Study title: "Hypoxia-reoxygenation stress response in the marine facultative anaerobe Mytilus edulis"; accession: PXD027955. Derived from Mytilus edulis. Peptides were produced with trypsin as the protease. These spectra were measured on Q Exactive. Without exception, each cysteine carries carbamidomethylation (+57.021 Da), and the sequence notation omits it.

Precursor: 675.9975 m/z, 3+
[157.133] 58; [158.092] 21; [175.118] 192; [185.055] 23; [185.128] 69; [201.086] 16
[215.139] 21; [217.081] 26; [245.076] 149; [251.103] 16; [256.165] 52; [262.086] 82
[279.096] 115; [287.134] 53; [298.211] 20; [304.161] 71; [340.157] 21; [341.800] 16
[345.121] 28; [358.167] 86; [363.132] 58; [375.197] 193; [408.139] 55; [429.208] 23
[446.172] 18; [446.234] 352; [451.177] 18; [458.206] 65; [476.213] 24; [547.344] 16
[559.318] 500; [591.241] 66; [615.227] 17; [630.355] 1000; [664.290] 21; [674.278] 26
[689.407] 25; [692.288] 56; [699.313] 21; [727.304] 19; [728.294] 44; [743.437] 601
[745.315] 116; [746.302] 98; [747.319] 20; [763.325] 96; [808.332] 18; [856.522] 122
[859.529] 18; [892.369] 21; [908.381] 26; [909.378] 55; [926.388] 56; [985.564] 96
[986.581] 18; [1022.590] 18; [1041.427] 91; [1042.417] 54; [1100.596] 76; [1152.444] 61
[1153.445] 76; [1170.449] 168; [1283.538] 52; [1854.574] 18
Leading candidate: M(ox)NTLDTAYDELIALAAER (confident)
PTMs: oxidation on M1
Error: -0.9 ppm
Bond coverage: 16 of 17
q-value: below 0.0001
Protein match: Spectrin beta chain (MEDL_33066, A0A8S3SNE2)
Organism: Mytilus edulis
Order not shown by the fragments: M1-N2
Peak annotations: 157.13 -> internal IA-CO; 158.09 -> y1-NH3; 175.12 -> y1; 185.13 -> internal IA; 201.09 -> internal AE; 215.14 -> internal TL; 217.08 -> internal DT; 245.08 -> internal DE; 251.10 -> internal YD-CO; 256.17 -> internal ALA; 262.09 -> b2; 279.10 -> internal YD; 287.13 -> y2-NH3; 298.21 -> internal LIA; 304.16 -> y2; 345.12 -> b3-H2O; 358.17 -> y3-NH3; 363.13 -> b3; 375.20 -> y3; 408.14 -> internal YDE; 429.21 -> y4-NH3; 446.23 -> y4; 458.21 -> b4-H2O; 476.21 -> b4; 559.32 -> y5; 591.24 -> b5; 630.36 -> y6; 664.29 -> a6; 674.28 -> b6-H2O; 692.29 -> b6; 743.44 -> y7; 745.32 -> b7-H2O; 746.30 -> b7-NH3; 763.33 -> b7; 856.52 -> y8; 908.38 -> b8-H2O; 926.39 -> b8; 985.56 -> y9; 1100.60 -> y10; 1152.44 -> b10-H2O; 1153.45 -> b10-H2O 13C; 1170.45 -> b10; 1283.54 -> b11